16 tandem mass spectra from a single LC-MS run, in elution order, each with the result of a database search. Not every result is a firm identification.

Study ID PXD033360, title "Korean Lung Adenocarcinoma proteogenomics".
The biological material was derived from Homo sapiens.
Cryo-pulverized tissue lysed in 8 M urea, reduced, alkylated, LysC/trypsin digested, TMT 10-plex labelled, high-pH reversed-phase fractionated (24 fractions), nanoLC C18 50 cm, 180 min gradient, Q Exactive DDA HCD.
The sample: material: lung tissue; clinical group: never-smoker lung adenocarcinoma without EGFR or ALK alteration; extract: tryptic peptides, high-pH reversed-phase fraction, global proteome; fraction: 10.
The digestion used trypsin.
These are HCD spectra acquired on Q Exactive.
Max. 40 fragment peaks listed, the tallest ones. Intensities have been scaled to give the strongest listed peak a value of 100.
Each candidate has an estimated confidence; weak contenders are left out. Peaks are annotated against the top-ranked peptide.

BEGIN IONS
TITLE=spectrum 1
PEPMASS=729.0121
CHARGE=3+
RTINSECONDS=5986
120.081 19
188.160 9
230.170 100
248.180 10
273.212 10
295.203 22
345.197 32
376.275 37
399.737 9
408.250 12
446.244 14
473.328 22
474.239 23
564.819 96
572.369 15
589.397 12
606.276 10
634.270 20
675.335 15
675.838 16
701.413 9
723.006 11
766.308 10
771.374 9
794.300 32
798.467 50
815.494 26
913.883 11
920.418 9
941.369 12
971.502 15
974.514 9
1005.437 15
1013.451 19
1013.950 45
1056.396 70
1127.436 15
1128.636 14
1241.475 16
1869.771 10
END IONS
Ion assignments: 230.17 [cleaved tag], 564.82 [y_8++], 1056.40 [b_6], 798.47 [y_5-NH3], 376.28 [y_1], 794.30 [b_4], 345.20 [b_1], 815.49 [y_5], 474.24 [b_2], 295.20 [y_3++], 634.27 [b_3], 120.08 [immonium F], 1241.48 [b_8], 572.37 [y_3-NH3], 1127.44 [b_7], 1128.64 [y_8], 446.24 [a_2], 589.40 [y_3], 408.25 [y_5++], 941.37 [b_5], 723.01 [precursor-NH3+++], 766.31 [a_4], 606.28 [a_3], 920.42 [y_13++], 399.74 [y_5-NH3++], 701.41 [y_4-NH3]
Sequence: [TMT6plex]-DEC[Carbamidomethyl]C[Carbamidomethyl]FDANQPEGRK[TMT6plex] with an M+1 precursor
Reliability: confident, 99%
Close rivals: nothing close
Molecular formula: C84[13C]8H144N24[15N]2O31S2
Monoisotopic mass: 2183.0141 Da
Bonds covered: 11 of 13
From protein: Disintegrin and metalloproteinase domain-containing protein 10 (ADAM10, O14672)

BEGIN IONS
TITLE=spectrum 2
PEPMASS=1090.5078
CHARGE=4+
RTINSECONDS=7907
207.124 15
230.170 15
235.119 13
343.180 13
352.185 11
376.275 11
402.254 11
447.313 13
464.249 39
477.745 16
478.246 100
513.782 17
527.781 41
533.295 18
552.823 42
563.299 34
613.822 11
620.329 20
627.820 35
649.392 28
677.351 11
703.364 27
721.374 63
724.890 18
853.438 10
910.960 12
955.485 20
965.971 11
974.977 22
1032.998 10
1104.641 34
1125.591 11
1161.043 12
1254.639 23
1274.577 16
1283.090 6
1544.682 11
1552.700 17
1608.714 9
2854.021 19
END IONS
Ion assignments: 478.25 [b_7++], 721.37 [b_5], 552.82 [y_8++], 527.78 [b_8++], 627.82 [b_10++], 1104.64 [y_8], 563.30 [b_9++], 649.39 [y_4], 703.36 [b_5-H2O], 1254.64 [b_10], 974.98 [y_17++], 955.49 [b_7], 620.33 [b_4], 724.89 [y_12++], 533.30 [b_3], 1552.70 [y_27++], 207.12 [PH-CO internal], 230.17 [cleaved tag], 447.31 [y_2], 235.12 [PH internal], 1161.04 [y_20++], 965.97 [y_17-H2O++], 402.25 [b_2], 376.28 [y_1], 1125.59 [b_9], 853.44 [y_15++], 1608.71 [y_28-NH3++]
Sequence: [TMT6plex]-TAMSTPHVAEPAENEQDEQDENGAEASADLRADAMAK[TMT6plex] with an M+1 precursor
Reliability: possible, 50%
Close rivals: [TMT6plex]-TAMSTPHVAEPAENEQDEQDEN[Deamidated]GAEASADLRADAMAK[TMT6plex] - unlikely, 30%; [TMT6plex]-TAMSTPHVAEPAEN[Deamidated]EQDEQDENGAEASADLRADAMAK[TMT6plex] - unlikely, 5%; [TMT6plex]-TAMSTPHVAEPAENEQ[Deamidated]DEQDENGAEASADLRADAMAK[TMT6plex] - unlikely, 5%
From protein: Moesin (MSN, P26038)

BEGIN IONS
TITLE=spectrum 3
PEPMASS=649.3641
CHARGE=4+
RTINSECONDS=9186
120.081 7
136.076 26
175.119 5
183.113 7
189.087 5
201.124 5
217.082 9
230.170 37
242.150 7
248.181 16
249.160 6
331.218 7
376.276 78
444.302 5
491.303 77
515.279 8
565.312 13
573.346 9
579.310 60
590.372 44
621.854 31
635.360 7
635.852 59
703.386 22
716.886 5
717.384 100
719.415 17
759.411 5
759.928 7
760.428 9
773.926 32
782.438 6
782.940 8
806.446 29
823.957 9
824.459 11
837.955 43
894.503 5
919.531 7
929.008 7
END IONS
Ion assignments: 717.38 [b_10++], 376.28 [y_1], 491.30 [y_2], 579.31 [b_8++], 635.85 [b_9++], 590.37 [y_3], 837.96 [b_12++], 230.17 [cleaved tag], 773.93 [b_11++], 806.45 [y_5], 136.08 [immonium Y], 719.42 [y_4], 217.08 [SE internal], 573.35 [b_3], 515.28 [b_7++], 782.94 [y_11++], 242.15 [QI internal], 183.11 [LS-H2O internal], 929.01 [b_14-H2O++], 919.53 [y_6], 331.22 [b_1], 444.30 [b_2], 201.12 [LS internal], 759.41 [b_5], 894.50 [b_13++], 189.09 [SE-CO internal]
Sequence: [TMT6plex]-TLEGERNQIYIQLSEVDK[TMT6plex] with an M+1 precursor
Reliability: confident, 99%
Close rivals: nothing close
Molecular formula: C108[13C]8H191N27[15N]2O37
Monoisotopic mass: 2592.4165 Da
Bonds covered: 15 of 17

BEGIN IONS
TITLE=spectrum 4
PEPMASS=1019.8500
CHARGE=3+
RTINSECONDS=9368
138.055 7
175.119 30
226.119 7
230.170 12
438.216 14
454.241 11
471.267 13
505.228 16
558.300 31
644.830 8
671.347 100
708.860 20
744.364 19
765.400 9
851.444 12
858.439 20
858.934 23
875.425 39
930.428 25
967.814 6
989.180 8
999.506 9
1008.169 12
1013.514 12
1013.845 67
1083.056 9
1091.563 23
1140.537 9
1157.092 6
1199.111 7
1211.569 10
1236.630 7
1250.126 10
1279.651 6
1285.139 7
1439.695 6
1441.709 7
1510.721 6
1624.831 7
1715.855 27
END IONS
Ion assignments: 671.35 [y_13++], 1013.85 [precursor-NH3+++], 875.43 [b_5], 558.30 [y_5], 175.12 [y_1], 1715.86 [b_13], 930.43 [y_9], 858.93 [b_13++ 13C], 1091.56 [y_21++], 708.86 [b_10++], 858.44 [b_13++], 744.36 [y_7], 505.23 [b_2], 438.22 [b_5++], 471.27 [y_4], 1013.51 [precursor-H2O+++], 230.17 [cleaved tag], 851.44 [y_24+++], 454.24 [y_4-NH3], 1250.13 [b_21++], 1211.57 [y_12-NH3], 1083.06 [y_21-NH3++], 765.40 [b_11++], 1140.54 [y_11-NH3], 644.83 [b_9++], 226.12 [PQ internal], 1441.71 [b_25++], 1285.14 [b_22-NH3++], 1157.09 [b_19++], 1510.72 [y_15-NH3], 1439.70 [y_14-NH3]
Sequence: [TMT6plex]-C[Carbamidomethyl]DRVDQLTAQLADLAARGEGESPQAR with an M+1 precursor
Reliability: probable, 90%
Close rivals: nothing close
Molecular formula: C122[13C]4H211N40[15N]O45S
Monoisotopic mass: 3055.5308 Da
Bonds covered: 11 of 25
From protein: Vinculin (VCL, P18206)

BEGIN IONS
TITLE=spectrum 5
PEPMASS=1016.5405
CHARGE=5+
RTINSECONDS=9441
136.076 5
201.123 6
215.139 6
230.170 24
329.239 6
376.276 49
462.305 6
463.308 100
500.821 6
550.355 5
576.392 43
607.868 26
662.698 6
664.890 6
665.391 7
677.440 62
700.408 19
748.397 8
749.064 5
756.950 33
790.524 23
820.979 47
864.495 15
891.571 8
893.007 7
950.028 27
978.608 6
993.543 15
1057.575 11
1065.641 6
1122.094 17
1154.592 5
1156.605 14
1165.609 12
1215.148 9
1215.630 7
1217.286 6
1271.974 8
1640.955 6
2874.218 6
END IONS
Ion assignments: 463.31 [y_2], 677.44 [y_4], 376.28 [y_1], 820.98 [b_10++], 576.39 [y_3], 756.95 [b_9++], 950.03 [b_13++], 607.87 [b_6++], 230.17 [cleaved tag], 790.52 [y_5], 700.41 [b_8++], 1122.09 [b_16++], 993.54 [b_14++], 864.50 [b_11++], 1156.61 [b_17-H2O++], 1165.61 [b_17++], 1057.58 [b_15++], 1215.15 [b_18++], 891.57 [y_6], 893.01 [b_12++], 665.39 [b_7++ 13C], 664.89 [b_7++], 978.61 [y_7], 1065.64 [y_8], 329.24 [b_1], 215.14 [TL internal], 1640.96 [b_10], 500.82 [b_4++], 201.12 [VT internal], 1217.29 [b_27+++], 550.36 [b_5++], 136.08 [immonium Y], 1154.59 [b_25+++]
Sequence: [TMT6plex]-VQWK[TMT6plex]VDNALQSGNSQESVTEQDSK[TMT6plex]DSTYSLSSTLTLSK[TMT6plex] with an M+1 precursor
Reliability: confident, 98%
Close rivals: nothing close
Molecular formula: C207[13C]16H362N52[15N]4O77
Monoisotopic mass: 5076.6550 Da
Bonds covered: 26 of 37

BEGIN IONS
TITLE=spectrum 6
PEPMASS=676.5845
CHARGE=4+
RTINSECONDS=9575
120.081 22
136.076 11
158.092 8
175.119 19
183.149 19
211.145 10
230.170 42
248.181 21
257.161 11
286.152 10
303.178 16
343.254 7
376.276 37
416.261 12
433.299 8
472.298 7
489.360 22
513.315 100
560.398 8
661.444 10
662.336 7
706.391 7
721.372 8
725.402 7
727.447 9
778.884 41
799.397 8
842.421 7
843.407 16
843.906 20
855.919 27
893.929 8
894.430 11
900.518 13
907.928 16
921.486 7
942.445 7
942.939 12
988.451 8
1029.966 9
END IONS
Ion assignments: 513.32 [y_5], 230.17 [cleaved tag], 778.88 [b_10++], 120.08 [immonium F], 843.91 [b_11++ 13C], 183.15 [LP-CO internal], 175.12 [y_1], 843.41 [b_11++], 303.18 [y_3], 907.93 [b_12++], 416.26 [y_4], 257.16 [y_5++], 136.08 [immonium Y], 286.15 [y_3-NH3], 211.15 [LP internal], 727.45 [y_7], 721.37 [b_9++], 158.09 [y_1-NH3], 343.25 [b_1], 472.30 [b_2]
Sequence: [TMT6plex]-LETC[Carbamidomethyl]FLRYEDEEC[Carbamidomethyl]TLPIAGR with an M+2 precursor
Reliability: confident, 99%
Close rivals: nothing close
Molecular formula: C114[13C]4H186N29[15N]O38S2
Monoisotopic mass: 2700.3090 Da
Bonds covered: 11 of 19
From protein: Fibrillin-1 (FBN1, P35555)

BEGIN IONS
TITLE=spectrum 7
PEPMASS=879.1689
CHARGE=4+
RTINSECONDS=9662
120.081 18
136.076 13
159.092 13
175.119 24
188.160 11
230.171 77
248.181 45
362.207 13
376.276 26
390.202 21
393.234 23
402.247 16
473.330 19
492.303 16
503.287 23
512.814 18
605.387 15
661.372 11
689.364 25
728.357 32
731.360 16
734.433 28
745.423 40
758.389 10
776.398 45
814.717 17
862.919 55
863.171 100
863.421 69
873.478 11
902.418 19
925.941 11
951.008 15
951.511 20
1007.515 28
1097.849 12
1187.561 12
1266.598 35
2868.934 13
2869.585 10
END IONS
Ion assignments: 230.17 [cleaved tag], 776.40 [b_4], 745.42 [y_6], 1266.60 [y_11], 1007.52 [y_8], 689.36 [b_3], 175.12 [y_1], 503.29 [b_2], 390.20 [b_1], 120.08 [immonium F], 402.25 [y_3], 159.09 [immonium W], 362.21 [a_1], 1187.56 [b_19-NH3++], 661.37 [a_3], 758.39 [b_4-H2O]
Sequence: [TMT6plex]-C[Carbamidomethyl]LWSPWMDVSRP[Oxidation]GRGTDSGDFDTLENLR with an M+1 precursor
Reliability: possible, 55%
Close rivals: [TMT6plex]-C[Carbamidomethyl]LWSPWM[Oxidation]DVSRPGRGTDSGDFDTLENLR with an M+1 precursor - unlikely, 25%

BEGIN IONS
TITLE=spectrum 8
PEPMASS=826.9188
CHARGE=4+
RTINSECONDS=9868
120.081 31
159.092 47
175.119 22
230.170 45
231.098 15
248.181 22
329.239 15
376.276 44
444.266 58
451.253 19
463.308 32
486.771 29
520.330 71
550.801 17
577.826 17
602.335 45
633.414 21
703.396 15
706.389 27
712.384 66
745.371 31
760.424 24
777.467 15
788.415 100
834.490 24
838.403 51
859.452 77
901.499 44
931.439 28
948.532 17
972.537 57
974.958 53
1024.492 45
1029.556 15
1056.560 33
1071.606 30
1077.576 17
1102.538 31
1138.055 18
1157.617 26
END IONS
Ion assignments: 788.42 [b_5], 444.27 [b_2], 974.96 [y_17++], 838.40 [y_15++], 159.09 [immonium W], 602.34 [b_4], 230.17 [cleaved tag], 1024.49 [y_18++], 901.50 [b_6], 1056.56 [y_9-NH3], 1102.54 [y_20++], 745.37 [y_13++], 931.44 [y_16++], 706.39 [y_6], 1157.62 [b_9], 760.42 [a_5], 175.12 [y_1], 1138.06 [y_21++], 1029.56 [b_7], 329.24 [b_1]
Sequence: [TMT6plex]-VN[Deamidated]GTWLQAGVVSWGEGC[Carbamidomethyl]AQPNRPGIYTR with an M+1 precursor
Reliability: probable, 90%
Close rivals: nothing close
Molecular formula: C143[13C]4H224N41[15N]O43S
Monoisotopic mass: 3302.6458 Da
Bonds covered: 15 of 27

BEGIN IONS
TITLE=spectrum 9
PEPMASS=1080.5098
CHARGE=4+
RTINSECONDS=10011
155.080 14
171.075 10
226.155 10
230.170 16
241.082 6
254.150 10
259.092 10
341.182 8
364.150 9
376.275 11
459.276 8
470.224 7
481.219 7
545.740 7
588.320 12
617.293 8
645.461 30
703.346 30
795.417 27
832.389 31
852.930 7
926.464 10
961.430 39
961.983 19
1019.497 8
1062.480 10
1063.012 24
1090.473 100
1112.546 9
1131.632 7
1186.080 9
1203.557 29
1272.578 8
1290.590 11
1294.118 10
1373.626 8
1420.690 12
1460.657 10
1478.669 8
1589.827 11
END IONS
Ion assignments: 1090.47 [b_7], 961.43 [b_6], 832.39 [b_5], 645.46 [y_3], 703.35 [b_4], 1203.56 [b_8], 795.42 [y_11++], 1063.01 [y_16++], 961.98 [y_14++], 230.17 [cleaved tag], 155.08 [PG internal], 1420.69 [y_23++], 588.32 [b_3], 1589.83 [y_11], 376.28 [y_1], 1290.59 [b_9], 254.15 [PGV internal], 1062.48 [a_7], 1294.12 [y_20++], 926.46 [y_13++], 1460.66 [b_11-H2O], 259.09 [EE internal], 1186.08 [y_18++], 1112.55 [y_17++], 364.15 [SEF internal], 1019.50 [y_15++], 341.18 [SPGV internal], 1373.63 [b_10-H2O], 1478.67 [b_11], 1272.58 [b_9-H2O], 459.28 [b_2], 617.29 [PGVSEF internal], 470.22 [PGVSE internal], 852.93 [y_12++], 1131.63 [y_7], 241.08 [EE-H2O internal]
Sequence: [TMT6plex]-TQEDEEEISTSPGVSEFVSDAFDAC[Carbamidomethyl]NLNQEDLRK[TMT6plex] with an M+1 precursor
Reliability: confident, 99%
Close rivals: nothing close
Molecular formula: C176[13C]8H287N45[15N]2O70S
Monoisotopic mass: 4317.0273 Da
Bonds covered: 21 of 33
From protein: Synapse-associated protein 1 (SYAP1, Q96A49)

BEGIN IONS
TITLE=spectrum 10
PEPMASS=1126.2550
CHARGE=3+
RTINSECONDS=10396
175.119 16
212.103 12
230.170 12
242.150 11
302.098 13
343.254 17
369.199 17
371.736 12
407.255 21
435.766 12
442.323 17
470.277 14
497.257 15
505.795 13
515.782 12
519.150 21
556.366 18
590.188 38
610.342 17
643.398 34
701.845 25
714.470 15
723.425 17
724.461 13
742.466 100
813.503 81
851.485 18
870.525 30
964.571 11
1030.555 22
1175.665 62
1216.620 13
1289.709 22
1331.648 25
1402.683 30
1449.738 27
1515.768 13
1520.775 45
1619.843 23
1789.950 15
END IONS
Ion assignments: 742.47 [b_5], 813.50 [b_6], 1175.67 [y_10], 1520.78 [y_13], 643.40 [b_4], 870.53 [b_7], 1402.68 [b_12], 1449.74 [y_12], 1331.65 [b_11], 1619.84 [y_14], 1289.71 [y_11], 1030.56 [b_8], 556.37 [b_3], 851.49 [y_7], 723.43 [y_6], 442.32 [b_2], 369.20 [y_3], 610.34 [y_5], 343.25 [b_1], 175.12 [y_1], 497.26 [y_4], 1789.95 [y_16], 714.47 [a_5], 1216.62 [b_10], 1515.77 [b_13], 302.10 [ADD internal], 724.46 [b_5-H2O], 230.17 [cleaved tag], 212.10 [NP internal], 964.57 [y_8], 242.15 [LQ internal]
Sequence: [TMT6plex]-LVNSVAGC[Carbamidomethyl]ADDALAGLVAC[Carbamidomethyl]NPNLQLLQGHR with an M+1 precursor
Reliability: confident, 99%
Close rivals: nothing close
Molecular formula: C140[13C]4H240N43[15N]O45S2
Monoisotopic mass: 3374.7390 Da
Bonds covered: 25 of 29
From protein: Triokinase/FMN cyclase (TKFC, Q3LXA3)

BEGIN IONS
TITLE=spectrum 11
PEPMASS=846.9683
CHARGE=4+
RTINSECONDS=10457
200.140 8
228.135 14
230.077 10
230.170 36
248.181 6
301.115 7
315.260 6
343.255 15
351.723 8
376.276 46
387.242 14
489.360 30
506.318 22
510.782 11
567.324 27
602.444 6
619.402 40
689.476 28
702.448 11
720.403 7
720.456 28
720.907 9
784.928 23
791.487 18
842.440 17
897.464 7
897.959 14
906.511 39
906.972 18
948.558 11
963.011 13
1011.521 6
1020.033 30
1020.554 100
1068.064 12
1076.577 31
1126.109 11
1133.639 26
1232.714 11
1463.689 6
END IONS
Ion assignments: 1020.55 [b_7], 376.28 [y_1], 619.40 [b_3], 906.51 [b_6], 230.17 [cleaved tag], 1076.58 [y_17++], 1020.03 [y_16++], 489.36 [y_2], 720.46 [b_4], 689.48 [y_4], 1133.64 [b_8], 784.93 [y_12++], 506.32 [b_2], 791.49 [b_5], 842.44 [y_13++], 343.26 [b_1], 228.14 [NL internal], 897.96 [y_14-NH3++], 963.01 [y_15++], 1068.06 [y_17-NH3++], 948.56 [y_7], 1126.11 [y_18++], 1232.71 [b_9], 230.08 [DN internal], 720.91 [y_11++ 13C], 200.14 [NL-CO internal], 897.46 [y_14-H2O++], 720.40 [y_11++], 301.12 [ADN internal], 315.26 [a_1], 1011.52 [y_16-NH3++], 602.44 [y_3]
Sequence: [TMT6plex]-IYLTADNLVLNLQDESFTRGSDSLIK[TMT6plex] with an M+1 precursor
Reliability: confident, 99%
Close rivals: nothing close
Molecular formula: C145[13C]8H249N35[15N]2O48
Monoisotopic mass: 3382.8390 Da
Bonds covered: 19 of 25
From protein: Prohibitin-2 (PHB2, Q99623)

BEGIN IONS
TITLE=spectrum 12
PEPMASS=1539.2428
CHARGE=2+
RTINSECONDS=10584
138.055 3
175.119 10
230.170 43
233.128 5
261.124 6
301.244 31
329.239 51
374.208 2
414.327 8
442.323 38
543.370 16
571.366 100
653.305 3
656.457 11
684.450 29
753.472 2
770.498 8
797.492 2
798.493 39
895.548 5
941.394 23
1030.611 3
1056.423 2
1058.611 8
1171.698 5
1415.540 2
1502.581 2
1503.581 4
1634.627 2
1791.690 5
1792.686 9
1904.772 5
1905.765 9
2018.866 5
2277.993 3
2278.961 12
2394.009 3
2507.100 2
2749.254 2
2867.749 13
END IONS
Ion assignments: 571.37 [b_3], 329.24 [b_1], 230.17 [cleaved tag], 798.49 [b_5], 442.32 [b_2], 301.24 [a_1], 684.45 [b_4], 941.39 [y_6], 543.37 [a_3], 656.46 [a_4], 175.12 [y_1], 1905.77 [y_16 13C], 1792.69 [y_15 13C], 1058.61 [b_7], 770.50 [a_5], 414.33 [a_2], 261.12 [PY internal], 1171.70 [b_8], 1791.69 [y_15], 895.55 [b_6], 1904.77 [y_16], 233.13 [PY-CO internal], 1503.58 [y_12 13C], 2277.99 [y_19], 1030.61 [a_7], 653.31 [y_4], 1502.58 [y_12], 1056.42 [y_7], 1415.54 [y_11], 374.21 [PYL internal]
Sequence: [TMT6plex]-VIEINPYLLGTMSGC[Carbamidomethyl]AADC[Carbamidomethyl]QYWER with an M+2 precursor
Reliability: confident, 99%
Close rivals: nothing close
Molecular formula: C132[13C]4H208N33[15N]O41S3
Monoisotopic mass: 3074.4503 Da
Bonds covered: 15 of 23
From protein: Proteasome subunit beta type-8 (PSMB8, P28062)

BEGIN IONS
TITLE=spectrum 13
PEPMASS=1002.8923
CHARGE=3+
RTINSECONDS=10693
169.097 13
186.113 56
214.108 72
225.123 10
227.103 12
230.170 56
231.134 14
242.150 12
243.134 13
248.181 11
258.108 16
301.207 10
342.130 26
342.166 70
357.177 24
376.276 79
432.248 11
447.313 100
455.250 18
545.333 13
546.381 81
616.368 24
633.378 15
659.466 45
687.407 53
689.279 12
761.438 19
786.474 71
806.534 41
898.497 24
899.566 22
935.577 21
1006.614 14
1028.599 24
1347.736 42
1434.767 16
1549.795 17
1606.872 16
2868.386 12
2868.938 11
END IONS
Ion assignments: 376.28 [y_1], 786.47 [b_6], 230.17 [cleaved tag], 687.41 [b_5], 1028.60 [b_8], 898.50 [y_5], 616.37 [b_4], 357.18 [ENL internal], 899.57 [b_7], 761.44 [y_4], 1606.87 [y_12], 633.38 [y_3], 545.33 [b_3], 242.15 [AAV internal], 432.25 [b_2], 301.21 [b_1]
Sequence: [TMT6plex]-AMLAAVLEQELPALAENLHQEQK[TMT6plex] with an M+2 precursor
Reliability: confident, 99%
Close rivals: nothing close
Molecular formula: C127[13C]8H224N32[15N]2O40S
Monoisotopic mass: 3003.6469 Da
Bonds covered: 13 of 22
From protein: Mitogen-activated protein kinase kinase kinase 6 (MAP3K6, O95382)

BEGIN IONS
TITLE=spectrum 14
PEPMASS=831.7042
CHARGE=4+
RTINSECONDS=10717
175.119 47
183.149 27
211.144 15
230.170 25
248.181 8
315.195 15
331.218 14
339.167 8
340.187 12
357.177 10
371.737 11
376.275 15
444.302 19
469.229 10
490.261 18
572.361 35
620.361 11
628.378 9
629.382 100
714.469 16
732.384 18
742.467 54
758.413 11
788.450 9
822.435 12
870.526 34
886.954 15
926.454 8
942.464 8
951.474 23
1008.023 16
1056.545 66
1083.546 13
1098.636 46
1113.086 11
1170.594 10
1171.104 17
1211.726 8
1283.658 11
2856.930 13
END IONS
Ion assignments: 629.38 [b_4], 1056.55 [y_18++], 742.47 [b_5], 175.12 [y_1], 1098.64 [b_8], 572.36 [b_3], 870.53 [b_6], 183.15 [LP-CO internal], 230.17 [cleaved tag], 951.47 [y_16++], 444.30 [b_2], 732.38 [y_6], 490.26 [y_4], 1171.10 [y_20++ 13C], 1008.02 [y_17++], 714.47 [a_5], 886.95 [y_15++], 211.14 [LP internal], 331.22 [b_1], 1083.55 [y_9-NH3], 340.19 [PLE internal], 822.44 [y_14++], 1113.09 [y_19++], 1283.66 [y_11-NH3], 1170.59 [y_20++], 357.18 [QLD internal], 469.23 [PLEE internal], 1211.73 [b_9], 942.46 [y_16-H2O++]
Sequence: [TMT6plex]-TLQGLQLDLPLEEETLSLPRDLESLDR with an M+1 precursor
Reliability: confident, 99%
Close rivals: nothing close
Molecular formula: C142[13C]4H245N36[15N]O50
Monoisotopic mass: 3321.7871 Da
Bonds covered: 16 of 26
From protein: Laminin subunit beta-3 (LAMB3, Q13751)

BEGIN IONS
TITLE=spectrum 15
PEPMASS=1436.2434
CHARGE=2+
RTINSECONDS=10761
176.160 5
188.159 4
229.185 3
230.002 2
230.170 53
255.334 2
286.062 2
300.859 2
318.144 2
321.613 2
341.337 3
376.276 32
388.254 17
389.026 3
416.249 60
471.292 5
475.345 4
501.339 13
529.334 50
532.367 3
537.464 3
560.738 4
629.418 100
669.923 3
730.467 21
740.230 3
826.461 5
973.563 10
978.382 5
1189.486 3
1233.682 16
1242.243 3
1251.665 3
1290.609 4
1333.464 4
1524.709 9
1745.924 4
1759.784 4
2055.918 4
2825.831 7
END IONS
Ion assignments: 629.42 [y_4], 416.25 [b_1], 230.17 [cleaved tag], 529.33 [b_2], 376.28 [y_1], 730.47 [y_5], 388.25 [a_1], 1233.68 [y_9], 501.34 [a_2], 973.56 [y_7], 1524.71 [b_11], 826.46 [b_5], 1290.61 [b_9], 475.35 [y_2], 532.37 [y_3], 318.14 [PYG internal]
Sequence: [TMT6plex]-WLPAEYEDGFSLPYGWTPGVK[TMT6plex] with an M+1 precursor
Reliability: confident, 99%
Close rivals: nothing close
Molecular formula: C133[13C]8H198N26[15N]2O36
Monoisotopic mass: 2869.4733 Da
Bonds covered: 12 of 20
From protein: Myeloperoxidase (MPO, P05164)

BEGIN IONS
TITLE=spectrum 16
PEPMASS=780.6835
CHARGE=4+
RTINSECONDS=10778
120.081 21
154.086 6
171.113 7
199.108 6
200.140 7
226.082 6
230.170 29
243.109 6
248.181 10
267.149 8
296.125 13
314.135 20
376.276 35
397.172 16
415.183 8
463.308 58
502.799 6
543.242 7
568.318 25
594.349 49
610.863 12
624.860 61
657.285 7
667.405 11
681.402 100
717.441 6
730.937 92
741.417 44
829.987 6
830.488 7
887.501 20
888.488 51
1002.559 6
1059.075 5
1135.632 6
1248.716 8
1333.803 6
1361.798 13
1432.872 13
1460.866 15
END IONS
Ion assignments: 681.40 [b_9++], 730.94 [b_10++], 624.86 [b_8++], 463.31 [y_2], 888.49 [y_5], 594.35 [y_3], 741.42 [y_4], 376.28 [y_1], 230.17 [cleaved tag], 568.32 [b_7++], 120.08 [immonium F], 887.50 [b_13++], 314.14 [PTD internal], 1460.87 [b_10], 1361.80 [b_9], 296.13 [PTD-H2O internal], 1432.87 [a_10], 1248.72 [b_8], 415.18 [PTDT internal], 171.11 [PT-CO internal], 657.29 [PTDTQN internal], 543.24 [PTDTQ internal], 830.49 [b_12++ 13C], 243.11 [QN internal], 199.11 [PT internal], 1333.80 [a_9], 829.99 [b_12++], 1135.63 [b_7], 502.80 [b_6++], 1059.08 [b_16++]
Sequence: [TMT6plex]-FNRPFLMIIVPTDTQNIFFMSK[TMT6plex] with an M+2 precursor
Reliability: confident, 99%
Close rivals: nothing close
Molecular formula: C141[13C]8H231N31[15N]2O35S2
Monoisotopic mass: 3116.6961 Da
Bonds covered: 13 of 21
From protein: Alpha-1-antichymotrypsin (SERPINA3, P01011)